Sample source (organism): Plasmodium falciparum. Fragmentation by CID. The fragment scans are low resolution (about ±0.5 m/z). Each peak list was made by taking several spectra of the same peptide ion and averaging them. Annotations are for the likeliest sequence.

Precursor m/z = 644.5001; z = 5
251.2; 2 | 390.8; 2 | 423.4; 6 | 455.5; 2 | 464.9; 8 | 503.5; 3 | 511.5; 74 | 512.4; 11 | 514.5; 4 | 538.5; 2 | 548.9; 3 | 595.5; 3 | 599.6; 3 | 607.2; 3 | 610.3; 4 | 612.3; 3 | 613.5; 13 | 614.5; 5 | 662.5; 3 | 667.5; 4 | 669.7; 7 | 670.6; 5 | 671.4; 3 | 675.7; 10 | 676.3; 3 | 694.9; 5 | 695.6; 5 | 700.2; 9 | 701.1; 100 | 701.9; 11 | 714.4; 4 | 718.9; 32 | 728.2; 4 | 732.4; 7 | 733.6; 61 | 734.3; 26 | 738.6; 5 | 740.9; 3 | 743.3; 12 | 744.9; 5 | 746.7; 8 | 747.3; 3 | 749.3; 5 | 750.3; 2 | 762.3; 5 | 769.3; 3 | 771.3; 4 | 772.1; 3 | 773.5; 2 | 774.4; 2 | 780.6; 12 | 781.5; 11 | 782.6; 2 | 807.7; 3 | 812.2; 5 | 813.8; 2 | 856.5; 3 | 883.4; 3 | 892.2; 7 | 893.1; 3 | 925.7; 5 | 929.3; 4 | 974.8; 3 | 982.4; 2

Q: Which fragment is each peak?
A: 423.4 is y3 +YLK | 667.5 is y5 +ED | 780.6 is y6 +L | 511.5 is y8²⁺ +IK | 675.7 is y16³⁺ | 251.2 is b2 +HI | 718.9 is b11²⁺ | 733.6 is b17³⁺ | 548.9 is b9-H3PO4²⁺ | 613.5 is b10-H3PO4²⁺ | 701.1 is b17-H3PO4³⁺

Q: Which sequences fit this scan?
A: HIYQRDDVS[+79.9663]EIC[+57.0215]DNEKDIKLEDYLK - 98%

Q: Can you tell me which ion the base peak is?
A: m/z 701.1: b17-H3PO4³⁺, the first 17 residues (HIYQRDDVSEICDNEKD), charge 3+ after loss of phosphoric acid.

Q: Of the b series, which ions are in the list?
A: b2, b11 and b17.

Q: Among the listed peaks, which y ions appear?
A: y3, y5, y6, y8 and y16.